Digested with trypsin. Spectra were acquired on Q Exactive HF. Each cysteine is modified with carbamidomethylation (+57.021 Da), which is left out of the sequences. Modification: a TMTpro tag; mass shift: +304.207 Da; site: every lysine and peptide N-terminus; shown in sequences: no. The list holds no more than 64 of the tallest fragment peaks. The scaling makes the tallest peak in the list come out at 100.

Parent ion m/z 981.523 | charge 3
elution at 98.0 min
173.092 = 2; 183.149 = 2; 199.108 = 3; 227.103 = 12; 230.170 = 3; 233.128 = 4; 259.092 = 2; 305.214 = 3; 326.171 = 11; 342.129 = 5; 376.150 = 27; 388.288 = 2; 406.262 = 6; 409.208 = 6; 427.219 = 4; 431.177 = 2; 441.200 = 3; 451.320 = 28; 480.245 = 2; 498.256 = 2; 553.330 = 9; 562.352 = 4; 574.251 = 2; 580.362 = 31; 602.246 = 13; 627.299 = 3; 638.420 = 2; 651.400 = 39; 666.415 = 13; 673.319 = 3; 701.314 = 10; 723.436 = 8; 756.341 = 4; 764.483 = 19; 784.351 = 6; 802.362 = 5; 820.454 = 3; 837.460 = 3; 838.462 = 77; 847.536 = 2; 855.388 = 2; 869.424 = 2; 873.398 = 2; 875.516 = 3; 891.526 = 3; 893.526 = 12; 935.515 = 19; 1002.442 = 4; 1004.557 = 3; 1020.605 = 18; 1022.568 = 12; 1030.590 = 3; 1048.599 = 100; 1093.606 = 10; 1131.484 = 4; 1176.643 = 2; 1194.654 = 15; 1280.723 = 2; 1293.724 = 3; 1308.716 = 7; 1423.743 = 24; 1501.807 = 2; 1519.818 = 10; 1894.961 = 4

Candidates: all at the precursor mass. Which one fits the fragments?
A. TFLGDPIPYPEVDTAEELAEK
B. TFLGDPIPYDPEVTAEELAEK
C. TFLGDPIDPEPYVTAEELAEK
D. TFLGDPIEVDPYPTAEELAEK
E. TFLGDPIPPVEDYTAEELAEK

B (TFLGDPIPYDPEVTAEELAEK).

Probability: 99%
Peaks accounted for: {"b7": 1048.599, "b5": 838.462, "y3": 651.400, "y2": 580.362, "y1": 451.320, "PYD internal": 376.150, "b10": 1423.743, "b6": 935.515, "y4": 764.483, "a7": 1020.605, "y8": 1194.654, "b3": 666.415, "PYDPE internal": 602.246, "y6": 1022.568, "y5": 893.526, "PE internal": 227.103, "DPI internal": 326.171, "PYDPEV internal": 701.314, "y7": 1093.606, "y11": 1519.818, "b2": 553.330, "b4": 723.436, "b9": 1308.716, "b1": 406.262, "DPE internal": 342.129, "y2-H2O": 562.352, "PEVT internal": 427.219, "y14": 1894.961, "PEVTAE internal": 627.299, "b5-H2O": 820.454, "y9": 1293.724, "cleaved tag": 305.214, "b7-H2O": 1030.590, "y6-H2O": 1004.557, "y5-H2O": 875.516, "DPEV internal": 441.200, "PE-CO internal": 199.108, "TA internal": 173.092, "EE internal": 259.092, "PEVTA internal": 498.256, "TAEE internal": 431.177, "y8-H2O": 1176.643, "a3": 638.420, "y11-H2O": 1501.807, "a9": 1280.723}